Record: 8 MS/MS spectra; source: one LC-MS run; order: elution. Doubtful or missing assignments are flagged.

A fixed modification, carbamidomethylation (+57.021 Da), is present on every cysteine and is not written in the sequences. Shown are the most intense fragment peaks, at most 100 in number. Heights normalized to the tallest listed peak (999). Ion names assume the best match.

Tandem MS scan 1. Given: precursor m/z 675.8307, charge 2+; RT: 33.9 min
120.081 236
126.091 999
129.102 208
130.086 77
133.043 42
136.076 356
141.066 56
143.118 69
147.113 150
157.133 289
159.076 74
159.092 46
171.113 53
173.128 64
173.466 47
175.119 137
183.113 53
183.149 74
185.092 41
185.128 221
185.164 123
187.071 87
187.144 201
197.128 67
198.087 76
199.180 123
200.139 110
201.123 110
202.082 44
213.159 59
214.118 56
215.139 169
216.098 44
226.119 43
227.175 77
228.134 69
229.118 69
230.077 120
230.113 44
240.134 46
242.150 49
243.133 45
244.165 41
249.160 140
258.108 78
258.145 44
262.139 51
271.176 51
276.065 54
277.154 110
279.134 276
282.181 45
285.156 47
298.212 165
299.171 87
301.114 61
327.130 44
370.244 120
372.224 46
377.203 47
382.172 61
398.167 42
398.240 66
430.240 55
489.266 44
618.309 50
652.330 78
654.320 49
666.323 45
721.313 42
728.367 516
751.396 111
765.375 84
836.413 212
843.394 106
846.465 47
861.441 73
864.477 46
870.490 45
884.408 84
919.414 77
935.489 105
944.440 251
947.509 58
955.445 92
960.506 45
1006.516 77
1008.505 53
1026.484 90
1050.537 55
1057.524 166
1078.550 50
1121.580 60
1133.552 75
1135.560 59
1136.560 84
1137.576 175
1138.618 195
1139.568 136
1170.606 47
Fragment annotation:
147.113,y1 +K
377.203,y3 +TE
652.330,y5 +FQ
751.396,y6 +V
864.477,y7 +L
1050.537,y9 +DA
1121.580,y10 +A
230.077,b2 +ND
301.114,b3 +A
129.102,y1-H2O
130.086,y1-NH3
258.145,y2-H2O
846.465,y7-H2O
202.082,a2
120.081,immonium F
Proposed peptide: NDADALVFQTEK, 0.90
Cleavages seen: 7 of 11
Order not shown by the fragments: N1-D2, D4-A5, F8-Q9, T10-E11

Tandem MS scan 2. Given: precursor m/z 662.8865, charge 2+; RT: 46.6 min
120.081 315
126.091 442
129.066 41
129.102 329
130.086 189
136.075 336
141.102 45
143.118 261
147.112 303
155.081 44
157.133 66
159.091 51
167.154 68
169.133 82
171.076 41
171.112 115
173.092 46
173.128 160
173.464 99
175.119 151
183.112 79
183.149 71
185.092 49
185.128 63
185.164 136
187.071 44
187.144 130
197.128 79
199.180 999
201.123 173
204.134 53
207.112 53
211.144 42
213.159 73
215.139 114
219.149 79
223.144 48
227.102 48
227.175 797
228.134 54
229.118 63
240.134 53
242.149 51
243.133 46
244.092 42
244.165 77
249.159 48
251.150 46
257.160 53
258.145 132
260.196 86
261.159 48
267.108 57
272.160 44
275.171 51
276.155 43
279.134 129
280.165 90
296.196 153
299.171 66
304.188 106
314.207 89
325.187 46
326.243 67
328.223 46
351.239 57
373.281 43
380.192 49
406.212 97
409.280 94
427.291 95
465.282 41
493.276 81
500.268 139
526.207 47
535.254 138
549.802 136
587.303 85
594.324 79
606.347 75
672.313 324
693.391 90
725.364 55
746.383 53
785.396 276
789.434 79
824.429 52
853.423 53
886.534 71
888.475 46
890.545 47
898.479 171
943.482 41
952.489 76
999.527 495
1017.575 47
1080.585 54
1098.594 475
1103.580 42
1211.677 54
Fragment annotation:
147.112,y1 +K
275.171,y2 +Q
406.212,y3 +M
535.254,y4 +E
672.313,y5 +H
785.396,y6 +L
898.479,y7 +L
999.527,y8 +T
500.268,y8^2
1098.594,y9 +V
549.802,y9^2
1211.677,y10 +I
606.347,y10^2
227.175,b2 +II
326.243,b3 +V
427.291,b4 +T
129.102,y1-H2O
130.086,y1-NH3
257.160,y2-H2O
258.145,y2-NH3
1080.585,y9-H2O
409.280,b4-H2O
199.180,a2
173.128,int. VT-CO
183.112,int. VT-H2O
185.164,int. IV-CO
187.144,int. TL-CO
197.128,int. TL-H2O
201.123,int. VT
213.159,int. IV
215.139,int. TL
251.150,int. LH
267.108,int. HE
296.196,int. IVT-H2O
314.207,int. IVT
328.223,int. TLL
380.192,int. LHE
465.282,int. TLLH
493.276,int. LLHE
526.207,int. HEMQ
Proposed peptide: IIVTLLHEMQK, 0.98
Cleavages seen: 10 of 10
Order not shown by the fragments: none

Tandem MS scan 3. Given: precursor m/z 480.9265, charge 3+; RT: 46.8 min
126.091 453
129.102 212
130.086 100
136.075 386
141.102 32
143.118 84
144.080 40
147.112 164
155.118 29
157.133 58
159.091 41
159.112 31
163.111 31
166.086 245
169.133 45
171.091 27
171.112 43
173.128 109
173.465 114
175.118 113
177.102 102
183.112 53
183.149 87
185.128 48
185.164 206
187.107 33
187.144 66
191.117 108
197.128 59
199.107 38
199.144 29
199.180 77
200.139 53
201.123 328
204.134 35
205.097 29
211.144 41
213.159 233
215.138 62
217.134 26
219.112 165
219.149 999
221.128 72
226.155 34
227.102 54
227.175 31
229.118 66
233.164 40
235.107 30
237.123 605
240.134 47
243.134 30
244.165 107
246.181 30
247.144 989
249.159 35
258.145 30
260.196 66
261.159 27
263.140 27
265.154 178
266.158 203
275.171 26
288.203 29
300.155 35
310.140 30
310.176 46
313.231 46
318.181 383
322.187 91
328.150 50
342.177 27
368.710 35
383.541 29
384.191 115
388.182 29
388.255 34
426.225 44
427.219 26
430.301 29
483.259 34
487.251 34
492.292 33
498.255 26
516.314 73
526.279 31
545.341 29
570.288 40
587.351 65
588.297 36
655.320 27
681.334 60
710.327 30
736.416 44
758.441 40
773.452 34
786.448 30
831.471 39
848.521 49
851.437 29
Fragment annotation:
147.112,y1 +K
246.181,y2 +V
159.112,y3^2 +A
388.255,y4 +A
516.314,y6 +GA
587.351,y7 +A
786.448,y9 +AQ
229.118,b2 +DI
129.102,y1-H2O
130.086,y1-NH3
201.123,a2
Proposed peptide: DIPETVAQAGAAAVK, 0.90
Cleavages seen: 8 of 14
Order not shown by the fragments: D1-I2, P3-V6, A7-Q8, G10-A11

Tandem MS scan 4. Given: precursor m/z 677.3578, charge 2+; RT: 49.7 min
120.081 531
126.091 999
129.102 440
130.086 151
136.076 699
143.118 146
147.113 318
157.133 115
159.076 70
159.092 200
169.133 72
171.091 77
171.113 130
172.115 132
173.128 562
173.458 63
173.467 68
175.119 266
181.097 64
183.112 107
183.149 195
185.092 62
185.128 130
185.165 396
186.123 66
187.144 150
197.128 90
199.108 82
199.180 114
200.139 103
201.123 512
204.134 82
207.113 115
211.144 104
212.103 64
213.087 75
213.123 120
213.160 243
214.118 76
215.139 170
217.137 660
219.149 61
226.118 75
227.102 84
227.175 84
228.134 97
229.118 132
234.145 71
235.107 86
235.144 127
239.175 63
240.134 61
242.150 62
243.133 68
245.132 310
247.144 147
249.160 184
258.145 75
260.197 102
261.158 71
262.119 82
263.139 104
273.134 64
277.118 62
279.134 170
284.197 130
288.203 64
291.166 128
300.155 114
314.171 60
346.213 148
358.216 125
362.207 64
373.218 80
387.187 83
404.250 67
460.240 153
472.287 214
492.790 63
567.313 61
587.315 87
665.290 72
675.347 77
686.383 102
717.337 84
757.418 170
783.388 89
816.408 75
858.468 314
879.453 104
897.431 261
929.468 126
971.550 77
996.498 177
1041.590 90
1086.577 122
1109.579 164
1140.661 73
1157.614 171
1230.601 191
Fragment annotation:
147.113,y1 +K
204.134,y2 +G
291.166,y3 +S
404.250,y4 +I
567.313,y5 +Y
783.388,y7 +TD
897.431,y8 +N
996.498,y9 +V
1109.579,y10 +L
245.132,b2 +MI
358.216,b3 +L
129.102,y1-H2O
130.086,y1-NH3
186.123,y2-H2O
217.137,a2
240.134,int. ISG-H2O
258.145,int. ISG
136.076,immonium Y
Proposed peptide: MILVNTDYISGK, 0.99
Cleavages seen: 9 of 11
Order not shown by the fragments: M1-I2, T6-D7

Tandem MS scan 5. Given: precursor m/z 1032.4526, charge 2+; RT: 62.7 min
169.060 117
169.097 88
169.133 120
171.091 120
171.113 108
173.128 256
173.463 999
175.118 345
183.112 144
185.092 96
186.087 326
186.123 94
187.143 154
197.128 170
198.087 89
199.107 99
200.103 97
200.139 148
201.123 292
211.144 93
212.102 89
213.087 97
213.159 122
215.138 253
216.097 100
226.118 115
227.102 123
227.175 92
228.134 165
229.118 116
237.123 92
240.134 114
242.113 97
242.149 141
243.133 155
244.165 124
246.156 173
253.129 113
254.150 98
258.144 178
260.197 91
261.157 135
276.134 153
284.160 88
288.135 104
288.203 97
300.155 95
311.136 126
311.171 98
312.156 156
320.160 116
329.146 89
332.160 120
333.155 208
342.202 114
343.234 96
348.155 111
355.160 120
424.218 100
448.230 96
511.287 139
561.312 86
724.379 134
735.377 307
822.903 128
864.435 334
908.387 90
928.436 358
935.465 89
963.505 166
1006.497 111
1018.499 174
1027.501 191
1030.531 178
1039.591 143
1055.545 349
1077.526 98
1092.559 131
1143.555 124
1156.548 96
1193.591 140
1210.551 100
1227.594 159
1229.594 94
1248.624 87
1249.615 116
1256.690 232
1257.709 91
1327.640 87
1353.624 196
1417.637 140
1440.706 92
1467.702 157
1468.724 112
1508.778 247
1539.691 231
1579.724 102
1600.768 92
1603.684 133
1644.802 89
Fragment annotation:
175.118,y1 +R
246.156,y2 +A
448.230,y4 +AM
561.312,y5 +L
724.379,y6 +Y
928.436,y8 +GM[+15.9949]
1027.501,y9 +V
1156.548,y10 +E
1417.637,y12 +CT
1603.684,y14 +GE
186.087,b2 +AN
333.155,b3 +F
864.435,y8-CH4SO
963.505,y9-CH4SO
1193.591,y11-CH4SO
1353.624,y12-CH4SO
1539.691,y14-CH4SO
169.060,b2-NH3
Proposed peptide: ANFQGECTEVGM[+15.9949]YLAMAR, 0.99
Cleavages seen: 12 of 17
Order not shown by the fragments: A1-N2, G5-E6, C7-T8, G11-M12, A15-M16

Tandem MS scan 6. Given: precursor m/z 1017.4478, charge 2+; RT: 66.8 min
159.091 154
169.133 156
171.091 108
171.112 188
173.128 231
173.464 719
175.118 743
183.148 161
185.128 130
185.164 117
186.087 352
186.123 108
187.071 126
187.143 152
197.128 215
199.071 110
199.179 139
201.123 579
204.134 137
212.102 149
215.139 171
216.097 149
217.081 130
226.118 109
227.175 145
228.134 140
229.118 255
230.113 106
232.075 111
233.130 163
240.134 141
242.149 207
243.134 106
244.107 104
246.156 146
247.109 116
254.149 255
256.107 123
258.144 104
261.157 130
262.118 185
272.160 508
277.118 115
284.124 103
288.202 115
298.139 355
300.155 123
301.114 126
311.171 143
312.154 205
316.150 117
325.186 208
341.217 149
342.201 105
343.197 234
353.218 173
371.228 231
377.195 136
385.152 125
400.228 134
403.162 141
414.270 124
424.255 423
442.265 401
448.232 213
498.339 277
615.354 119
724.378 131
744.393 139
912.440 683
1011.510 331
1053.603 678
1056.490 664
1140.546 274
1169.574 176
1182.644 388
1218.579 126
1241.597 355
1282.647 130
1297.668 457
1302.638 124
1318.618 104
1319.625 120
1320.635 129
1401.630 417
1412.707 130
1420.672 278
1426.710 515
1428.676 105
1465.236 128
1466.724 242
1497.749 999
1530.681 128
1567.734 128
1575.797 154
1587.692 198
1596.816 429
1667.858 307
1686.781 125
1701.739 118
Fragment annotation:
175.118,y1 +R
246.156,y2 +A
377.195,y3 +M
448.232,y4 +A
724.378,y6 +YL
912.440,y8 +GM
1011.510,y9 +V
1140.546,y10 +E
1241.597,y11 +T
1401.630,y12 +C
1530.681,y13 +E
1587.692,y14 +G
1701.739,y15 +N
186.087,b2 +AN
Proposed peptide: ANFNGECTEVGMYLAMAR, 0.99
Cleavages seen: 14 of 17
Order not shown by the fragments: A1-N2, G11-M12, Y13-L14

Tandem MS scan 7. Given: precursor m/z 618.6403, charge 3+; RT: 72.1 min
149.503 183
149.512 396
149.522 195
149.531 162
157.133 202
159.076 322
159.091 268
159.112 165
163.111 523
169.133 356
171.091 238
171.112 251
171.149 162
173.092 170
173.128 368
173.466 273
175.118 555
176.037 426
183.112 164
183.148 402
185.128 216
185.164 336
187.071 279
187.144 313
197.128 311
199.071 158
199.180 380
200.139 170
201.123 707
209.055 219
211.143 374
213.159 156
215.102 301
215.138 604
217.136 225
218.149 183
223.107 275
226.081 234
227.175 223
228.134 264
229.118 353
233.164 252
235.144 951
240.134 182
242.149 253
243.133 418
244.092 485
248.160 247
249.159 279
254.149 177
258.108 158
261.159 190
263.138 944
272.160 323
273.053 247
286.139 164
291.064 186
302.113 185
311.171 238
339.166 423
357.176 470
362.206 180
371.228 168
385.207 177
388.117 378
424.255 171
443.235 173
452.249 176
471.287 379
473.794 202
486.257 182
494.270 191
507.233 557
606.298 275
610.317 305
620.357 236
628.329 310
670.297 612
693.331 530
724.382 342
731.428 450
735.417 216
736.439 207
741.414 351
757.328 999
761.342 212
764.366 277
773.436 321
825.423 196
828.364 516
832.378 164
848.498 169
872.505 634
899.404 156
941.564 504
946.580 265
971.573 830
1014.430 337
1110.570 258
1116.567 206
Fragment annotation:
175.118,y1 +R
507.233,y4 +NM[+15.9949]A
670.297,y5 +Y
757.328,y6 +S
828.364,y7 +A
899.404,y8 +A
1014.430,y9 +D
244.092,b2 +EN
357.176,b3 +L
628.329,b6 +ITG
741.414,b7 +L
443.235,y4-CH4SO
606.298,y5-CH4SO
693.331,y6-CH4SO
764.366,y7-CH4SO
226.081,b2-H2O
339.166,b3-H2O
452.249,b4-H2O
610.317,b6-H2O
724.382,b7-NH3
254.149,int. ITG-H2O
258.108,int. DAA
272.160,int. ITG
286.139,int. VDA
371.228,int. TGLV
385.207,int. GLVD
Proposed peptide: ENLITGLVDAASYNM[+15.9949]AR, 0.75 or ENLLTGLVDAASYNM[+15.9949]AR, 0.25
Another precursor seems to contribute: VYVVDVLEGLK, charge 2, m/z 617.36; its peaks: b2 263.138, b3 362.206, y7 773.436, y8 872.505, y9 971.573

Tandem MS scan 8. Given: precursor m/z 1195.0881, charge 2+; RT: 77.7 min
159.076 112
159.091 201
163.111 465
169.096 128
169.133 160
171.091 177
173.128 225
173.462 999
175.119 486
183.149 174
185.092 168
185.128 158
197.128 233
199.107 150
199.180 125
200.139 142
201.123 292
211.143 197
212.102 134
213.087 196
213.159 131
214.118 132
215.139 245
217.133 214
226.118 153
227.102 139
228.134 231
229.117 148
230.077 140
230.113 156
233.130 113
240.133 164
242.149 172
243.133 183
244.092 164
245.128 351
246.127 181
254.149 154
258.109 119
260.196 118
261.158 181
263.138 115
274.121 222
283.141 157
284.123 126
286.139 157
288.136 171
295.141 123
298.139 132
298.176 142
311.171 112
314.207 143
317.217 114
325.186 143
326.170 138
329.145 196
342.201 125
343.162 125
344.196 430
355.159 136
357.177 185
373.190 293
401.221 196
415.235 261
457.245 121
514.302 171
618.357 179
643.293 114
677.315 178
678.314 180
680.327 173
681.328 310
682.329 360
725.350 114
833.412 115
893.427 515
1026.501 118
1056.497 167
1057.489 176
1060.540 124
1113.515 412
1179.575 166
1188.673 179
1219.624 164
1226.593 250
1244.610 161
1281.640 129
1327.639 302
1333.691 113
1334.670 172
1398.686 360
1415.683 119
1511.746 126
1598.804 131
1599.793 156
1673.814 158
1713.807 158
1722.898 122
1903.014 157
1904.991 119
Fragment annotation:
175.119,y1 +R
725.350,y6
893.427,y8 +PA
1056.497,y9 +Y
1113.515,y10 +G
1226.593,y11 +L
1327.639,y12 +T
1398.686,y13 +A
1511.746,y14 +L
1598.804,y15 +S
1713.807,y16 +D
185.128,b2 +LA
1333.691,b13
Proposed peptide: LAACFLDSLATLGYPAYGCGIR, 0.99
Cleavages seen: 12 of 21
Order not shown by the fragments: L1-A2, A3-L6, P15-A16, Y17-I21

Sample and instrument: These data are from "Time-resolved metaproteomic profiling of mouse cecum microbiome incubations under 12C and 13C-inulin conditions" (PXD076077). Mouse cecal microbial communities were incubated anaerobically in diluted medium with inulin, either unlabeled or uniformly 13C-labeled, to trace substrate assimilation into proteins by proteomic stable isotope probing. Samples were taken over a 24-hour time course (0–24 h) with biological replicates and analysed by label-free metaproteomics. The proteins had been digested by trypsin. Instrument and fragmentation method: Orbitrap Fusion, HCD.